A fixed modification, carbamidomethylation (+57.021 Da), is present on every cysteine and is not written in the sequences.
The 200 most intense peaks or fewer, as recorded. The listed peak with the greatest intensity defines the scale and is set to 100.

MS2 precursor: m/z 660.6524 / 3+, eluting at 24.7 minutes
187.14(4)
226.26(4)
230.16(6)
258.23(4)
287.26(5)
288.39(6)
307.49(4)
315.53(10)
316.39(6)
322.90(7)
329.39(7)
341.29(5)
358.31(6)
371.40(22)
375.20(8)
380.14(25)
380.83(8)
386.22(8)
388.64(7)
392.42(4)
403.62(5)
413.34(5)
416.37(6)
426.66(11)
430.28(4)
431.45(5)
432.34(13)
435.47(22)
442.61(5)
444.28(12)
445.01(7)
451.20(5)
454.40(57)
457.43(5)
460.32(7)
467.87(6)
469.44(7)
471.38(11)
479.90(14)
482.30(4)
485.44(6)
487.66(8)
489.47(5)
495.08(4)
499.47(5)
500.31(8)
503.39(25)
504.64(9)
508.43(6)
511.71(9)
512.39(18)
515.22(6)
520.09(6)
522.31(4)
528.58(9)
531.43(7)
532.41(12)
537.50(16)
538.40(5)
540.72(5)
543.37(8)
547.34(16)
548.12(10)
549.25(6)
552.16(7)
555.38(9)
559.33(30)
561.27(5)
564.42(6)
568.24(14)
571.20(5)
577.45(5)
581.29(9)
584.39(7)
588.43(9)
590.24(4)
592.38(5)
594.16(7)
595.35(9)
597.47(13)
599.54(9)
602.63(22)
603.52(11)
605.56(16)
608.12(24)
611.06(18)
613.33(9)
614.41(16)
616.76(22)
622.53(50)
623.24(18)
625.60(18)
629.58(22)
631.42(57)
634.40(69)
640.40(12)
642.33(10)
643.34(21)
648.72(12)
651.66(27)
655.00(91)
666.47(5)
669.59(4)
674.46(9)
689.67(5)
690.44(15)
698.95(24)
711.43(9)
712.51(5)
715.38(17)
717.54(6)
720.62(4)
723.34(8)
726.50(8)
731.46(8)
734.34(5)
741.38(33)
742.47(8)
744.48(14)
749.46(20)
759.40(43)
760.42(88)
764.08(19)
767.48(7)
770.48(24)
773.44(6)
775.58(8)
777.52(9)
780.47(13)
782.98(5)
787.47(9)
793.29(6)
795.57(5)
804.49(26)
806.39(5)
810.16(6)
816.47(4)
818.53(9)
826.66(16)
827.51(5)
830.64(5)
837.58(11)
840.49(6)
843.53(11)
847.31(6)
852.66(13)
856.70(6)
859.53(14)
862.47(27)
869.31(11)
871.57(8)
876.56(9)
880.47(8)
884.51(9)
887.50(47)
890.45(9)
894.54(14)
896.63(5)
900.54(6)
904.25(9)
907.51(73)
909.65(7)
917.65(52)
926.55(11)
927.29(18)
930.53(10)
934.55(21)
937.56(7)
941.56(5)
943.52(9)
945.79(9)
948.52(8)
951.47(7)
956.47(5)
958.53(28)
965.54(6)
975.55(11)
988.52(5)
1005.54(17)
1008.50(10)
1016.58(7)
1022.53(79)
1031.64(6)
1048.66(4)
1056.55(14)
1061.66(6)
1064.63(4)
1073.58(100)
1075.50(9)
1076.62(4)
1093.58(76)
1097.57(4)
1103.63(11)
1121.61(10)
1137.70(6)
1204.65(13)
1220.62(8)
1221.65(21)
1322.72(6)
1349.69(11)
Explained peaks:
m/z 432.34: y3
m/z 503.39: y4
m/z 631.42: y5
m/z 760.42: y6
m/z 907.51: y7
m/z 454.40: y7²⁺
m/z 1022.53: y8
m/z 1093.58: y9
m/z 547.34: y9²⁺
m/z 1221.65: y10
m/z 1322.72: y11
m/z 711.43: y12²⁺
m/z 826.66: y14²⁺
m/z 622.53: y16³⁺
m/z 430.28: b4
m/z 559.33: b5
m/z 759.40: b7
m/z 887.50: b8
m/z 444.28: b8²⁺
m/z 958.53: b9
m/z 479.90: b9²⁺
m/z 1073.58: b10
m/z 537.50: b10²⁺
m/z 1220.62: b11
m/z 611.06: b11²⁺
m/z 1349.69: b12
m/z 917.65: b16²⁺
m/z 258.23: y2-H2O
m/z 614.41: y5-NH3
m/z 890.45: y7-NH3
m/z 640.40: b6-H2O
m/z 741.38: b7-H2O
m/z 655.00: prec-H2O³⁺
Proposed peptide: DGRTEVTQADFEQAREK (confidence 99%)
Modifications: none | Calculated mass: 1978.9344 Da | Cleavages seen: 14 of 16 | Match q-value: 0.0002

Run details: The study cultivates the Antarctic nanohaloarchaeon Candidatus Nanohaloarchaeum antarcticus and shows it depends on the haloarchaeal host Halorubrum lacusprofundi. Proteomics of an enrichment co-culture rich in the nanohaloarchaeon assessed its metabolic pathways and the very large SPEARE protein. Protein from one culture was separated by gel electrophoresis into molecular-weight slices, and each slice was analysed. The sample: run type: fraction series; organism: Candidatus Nanohaloarchaeum antarcticus with Halorubrum lacusprofundi (enrichment co-culture); material: cells (whole cell protein extract); extract: SDS-PAGE gel slice, in-gel trypsin digest; fraction: gel slice 52-95 kDa. Peptides were produced with trypsin as the protease. Spectrometer: Orbitrap Fusion Lumos. Fragment tolerance: 0.5 m/z.